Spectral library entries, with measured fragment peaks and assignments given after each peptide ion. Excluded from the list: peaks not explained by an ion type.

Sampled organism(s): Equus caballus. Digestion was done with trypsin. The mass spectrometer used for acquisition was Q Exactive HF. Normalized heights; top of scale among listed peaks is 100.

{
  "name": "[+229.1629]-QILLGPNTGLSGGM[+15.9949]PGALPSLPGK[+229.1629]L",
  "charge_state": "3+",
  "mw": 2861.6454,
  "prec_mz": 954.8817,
  "mzs": [155.081,167.082,185.092,202.082,226.118,230.170,280.165,298.176,322.220,339.202,349.118,358.229,471.312,489.360,512.340,546.381,584.396,643.434,697.481,754.502,809.508,843.550,940.602,965.597,1053.687,1066.645,1123.666,1236.751,1278.799,1323.783,1437.826,1520.865,1584.864],
  "intensities": [14.7,5.9,5.9,7.3,37.9,17.7,5.0,3.9,4.5,11.5,5.9,13.5,20.5,4.5,3.9,4.4,36.5,100.0,52.7,28.6,7.7,7.0,83.6,10.9,9.6,5.9,12.5,11.2,14.5,5.7,9.0,5.2,4.6],
  "ann": ["GP internal","PS-H2O internal","PS internal","SGG internal","PGA internal","intact tag","LPS-H2O internal","LPS internal","y4²⁺","PGAL internal","SGGM[+15.9949] internal","b1","b2","y2","PGK[+229.1629] internal","y3","b3","y4","b4","b5","PSLPGK[+229.1629] internal","y6","y7","b7","y8","b8","b9","b10","y11","b11","b13","b14-CH4SO","b14"]
}
Conf.: 0.99

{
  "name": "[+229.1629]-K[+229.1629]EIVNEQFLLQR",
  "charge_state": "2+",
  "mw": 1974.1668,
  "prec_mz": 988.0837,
  "mzs": [175.119,230.170,286.151,303.177,399.235,416.261,529.345,559.433,586.357,587.427,650.387,688.475,716.470,723.921,780.463,801.559,804.472,829.554,928.622,979.581,1042.666,1047.557,1146.626,1171.707,1259.710,1299.768,1388.754,1446.836,1559.919],
  "intensities": [83.0,100.0,22.3,16.2,13.8,13.1,10.6,15.0,19.8,41.2,80.0,12.7,45.1,73.7,40.1,11.2,35.4,25.1,18.5,39.7,16.3,19.1,22.5,23.6,25.7,18.4,28.5,17.1,13.3],
  "ann": ["y1","intact tag","y2-NH3","y2","y3-NH3","y3","y4","a1","b6²⁺","b1","b7²⁺","a2","b2","b8²⁺","b9²⁺","a3","y6","b3","b4","precursor-NH3²⁺","b5","y8","y9","b6","y10","b7","y11","b8","b9"]
}
Conf.: 0.99